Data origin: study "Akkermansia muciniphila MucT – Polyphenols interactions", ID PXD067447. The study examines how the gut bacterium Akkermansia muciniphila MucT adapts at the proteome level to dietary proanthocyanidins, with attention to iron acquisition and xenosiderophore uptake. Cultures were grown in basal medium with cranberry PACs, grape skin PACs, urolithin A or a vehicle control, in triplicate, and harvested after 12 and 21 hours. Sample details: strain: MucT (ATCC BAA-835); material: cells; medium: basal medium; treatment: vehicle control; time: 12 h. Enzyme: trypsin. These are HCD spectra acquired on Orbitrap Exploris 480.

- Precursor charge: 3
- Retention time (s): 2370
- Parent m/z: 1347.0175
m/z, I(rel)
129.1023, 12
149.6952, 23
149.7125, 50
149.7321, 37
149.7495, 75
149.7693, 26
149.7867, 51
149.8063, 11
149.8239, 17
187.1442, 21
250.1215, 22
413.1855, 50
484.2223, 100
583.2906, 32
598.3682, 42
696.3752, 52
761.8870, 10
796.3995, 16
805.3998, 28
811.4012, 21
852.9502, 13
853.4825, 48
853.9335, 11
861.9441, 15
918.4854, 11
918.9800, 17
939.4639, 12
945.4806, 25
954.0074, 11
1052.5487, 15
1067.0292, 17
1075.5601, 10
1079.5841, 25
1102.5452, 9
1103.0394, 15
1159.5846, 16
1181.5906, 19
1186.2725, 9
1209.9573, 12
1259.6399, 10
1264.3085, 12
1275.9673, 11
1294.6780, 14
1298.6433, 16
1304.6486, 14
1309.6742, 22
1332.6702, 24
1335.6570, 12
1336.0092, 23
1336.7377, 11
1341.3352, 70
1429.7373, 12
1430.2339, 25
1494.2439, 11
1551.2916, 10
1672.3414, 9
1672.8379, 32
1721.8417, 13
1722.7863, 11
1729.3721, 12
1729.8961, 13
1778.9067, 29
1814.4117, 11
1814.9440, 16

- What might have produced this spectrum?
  {"TIGAVRPSAPESQNNSLLANEGMYTKKELQDLVAYCK": "99%"}

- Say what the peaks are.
  484.22 is y4, 1341.34 is prec-NH3 3+, 696.38 is y6, 413.19 is y3, 853.48 is b9, 598.37 is b6, 1672.84 is y30 2+, 583.29 is y5, 805.40 is b16 2+, 945.48 is y16 2+, 1430.23 is b27 2+ isotope, 1079.58 is b11, 1309.67 is y11, 250.12 is y2, 811.40 is y7, 187.14 is a2, 1181.59 is y10, 1067.03 is y18 2+, 918.98 is b18 2+ isotope, 1814.94 is y15-H2O, 796.40 is b16-H2O 2+, 1103.04 is y19 2+ isotope, 1052.55 is y9, 861.94 is b17 2+, 1294.68 is b13, 852.95 is b17-H2O 2+, 939.46 is y8, 129.10 is y1-H2O, 1429.74 is b27 2+, 954.01 is b19 2+, 1494.24 is b28 2+, 918.49 is b18 2+, 761.89 is b15 2+, 1075.56 is b21 2+, 1672.34 is b31 2+, 1102.55 is y19 2+